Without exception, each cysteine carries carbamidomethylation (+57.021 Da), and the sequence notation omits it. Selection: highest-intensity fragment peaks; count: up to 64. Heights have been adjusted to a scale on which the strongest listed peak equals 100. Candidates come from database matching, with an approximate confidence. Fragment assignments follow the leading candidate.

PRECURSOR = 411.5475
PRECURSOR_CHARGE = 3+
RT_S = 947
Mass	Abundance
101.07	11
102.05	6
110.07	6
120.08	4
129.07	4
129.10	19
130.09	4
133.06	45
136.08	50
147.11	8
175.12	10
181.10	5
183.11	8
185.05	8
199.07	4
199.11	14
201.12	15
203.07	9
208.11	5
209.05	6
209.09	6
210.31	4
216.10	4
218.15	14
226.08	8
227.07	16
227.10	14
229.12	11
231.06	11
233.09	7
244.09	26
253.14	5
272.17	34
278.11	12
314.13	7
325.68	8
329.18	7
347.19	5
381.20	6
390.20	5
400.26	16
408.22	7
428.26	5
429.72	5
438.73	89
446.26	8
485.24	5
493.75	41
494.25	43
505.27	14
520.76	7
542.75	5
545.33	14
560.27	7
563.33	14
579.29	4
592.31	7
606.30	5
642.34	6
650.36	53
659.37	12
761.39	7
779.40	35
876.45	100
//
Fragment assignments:
mz,ion
876.45,y7
438.73,y7²⁺
650.36,y5
136.08,Y immonium
494.25,y8-NH3²⁺
493.75,y8-H2O²⁺
779.40,y6
272.17,y2
244.09,internal DQ
400.26,y3
201.12,a2
227.10,internal PE
563.33,y4
199.11,internal PE-CO
101.07,Q immonium
229.12,b2
175.12,y1
325.68,y5²⁺
520.76,b9-H2O²⁺
560.27,y9²⁺
329.18,a3
761.39,y6-H2O
314.13,internal PES
209.09,internal PE-H2O
102.05,E immonium
381.20,y6-H2O²⁺
390.20,y6²⁺
429.72,y7-H2O²⁺
216.10,internal DQ-CO
Leading candidate: IDQPESYKPR
Confidence: 99%
Formula: C54H85N15O18; Precursor error: +0.8 ppm; Matched intensity: 68%; Bond coverage: 9 of 9; Protein: Gelsolin-like protein 1 (LOC116300251, A0A6P8IEX9)

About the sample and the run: The sample was obtained from Actinia fragacea. Recorded for this sample: extract: SDT buffer protein extract, trypsin digest. enzyme=trypsin. Data were collected on Q Exactive HF.